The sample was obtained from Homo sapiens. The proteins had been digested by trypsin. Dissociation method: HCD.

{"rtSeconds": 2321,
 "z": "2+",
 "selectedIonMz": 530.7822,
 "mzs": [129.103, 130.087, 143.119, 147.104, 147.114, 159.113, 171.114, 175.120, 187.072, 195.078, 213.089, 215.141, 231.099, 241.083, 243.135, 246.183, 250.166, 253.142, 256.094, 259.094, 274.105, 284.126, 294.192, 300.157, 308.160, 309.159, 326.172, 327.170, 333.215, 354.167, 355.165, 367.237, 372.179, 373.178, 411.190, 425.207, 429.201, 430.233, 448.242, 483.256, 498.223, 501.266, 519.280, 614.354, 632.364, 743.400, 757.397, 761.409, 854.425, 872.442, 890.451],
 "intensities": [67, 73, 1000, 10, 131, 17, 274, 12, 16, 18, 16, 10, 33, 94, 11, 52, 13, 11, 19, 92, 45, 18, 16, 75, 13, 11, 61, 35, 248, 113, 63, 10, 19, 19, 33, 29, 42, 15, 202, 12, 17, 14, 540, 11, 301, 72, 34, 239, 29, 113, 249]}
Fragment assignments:
a2	143.119
y5	519.280
y6	632.364
b2	171.114
y8	890.451
y3	333.215
y7	761.409
y4	448.242
y1	147.114
IQ[Deamidated]E-H2O internal	354.167
y8-H2O	872.442
Q[Deamidated]E-H2O internal	241.083
Q[Deamidated]E internal	259.094
b3	300.157
y1-NH3	130.087
y7-H2O	743.400
y1-H2O	129.103
y2	246.183
ADS internal	274.105
b4	429.201
b4-H2O	411.190
Q[Deamidated]E-CO internal	231.099
IQ[Deamidated]E internal	372.179
ADS-H2O internal	256.094
AD internal	187.072
y4-H2O	430.233
y5-H2O	501.266
y6-H2O	614.354
IQ[Deamidated] internal	243.135
IQ[Deamidated]-CO internal	215.141
What it could be: {"GIQ[Deamidated]EIADSVK": "99%"}
Chemical formula: C45H77N11O18 | Mass error: +4.7 ppm | Share of listed intensity explained: 90% | Bond coverage: 8 of 9 | Species: Homo sapiens